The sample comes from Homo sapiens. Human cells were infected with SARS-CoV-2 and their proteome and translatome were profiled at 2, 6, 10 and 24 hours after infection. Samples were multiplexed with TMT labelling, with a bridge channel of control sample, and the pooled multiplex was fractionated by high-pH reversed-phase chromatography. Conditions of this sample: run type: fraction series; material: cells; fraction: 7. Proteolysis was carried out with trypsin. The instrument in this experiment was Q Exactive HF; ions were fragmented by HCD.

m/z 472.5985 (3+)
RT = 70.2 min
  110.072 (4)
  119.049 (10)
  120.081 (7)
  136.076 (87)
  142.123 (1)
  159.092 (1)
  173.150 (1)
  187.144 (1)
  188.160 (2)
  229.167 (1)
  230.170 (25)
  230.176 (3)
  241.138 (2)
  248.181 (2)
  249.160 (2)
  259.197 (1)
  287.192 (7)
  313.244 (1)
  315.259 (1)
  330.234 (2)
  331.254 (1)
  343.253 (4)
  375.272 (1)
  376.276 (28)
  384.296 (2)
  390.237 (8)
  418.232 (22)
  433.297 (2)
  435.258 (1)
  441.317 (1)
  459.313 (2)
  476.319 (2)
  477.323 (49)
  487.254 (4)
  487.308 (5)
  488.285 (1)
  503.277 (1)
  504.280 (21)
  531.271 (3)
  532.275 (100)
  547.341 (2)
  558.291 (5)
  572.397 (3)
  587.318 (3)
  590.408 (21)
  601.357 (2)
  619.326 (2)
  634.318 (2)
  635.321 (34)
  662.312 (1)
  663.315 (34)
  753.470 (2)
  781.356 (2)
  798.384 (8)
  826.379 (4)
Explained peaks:
376.276	y1
477.323	y2
590.408	y3
753.470	y4
287.192	b1
418.232	b2
532.275	b3
663.315	b4
826.379	b5
459.313	y2-H2O
572.397	y3-H2O
259.197	a1
390.237	a2
504.280	a3
635.321	a4
798.384	a5
136.076	imm(Y)
230.170	tag ion
Shortlist:
  (+229.16)-GMNMYLTK(+229.16) | near certain, 99%
Mods: a TMT 6/10/11-plex tag on the N-terminus and a TMT 6/10/11-plex tag on K8; Chemical formula: C57[13C]8H108N12[15N]2O16S2; Monoisotopic mass: 1414.7718 Da; Error: +1.3 ppm; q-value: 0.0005; Measured neutral mass: 1414.774 Da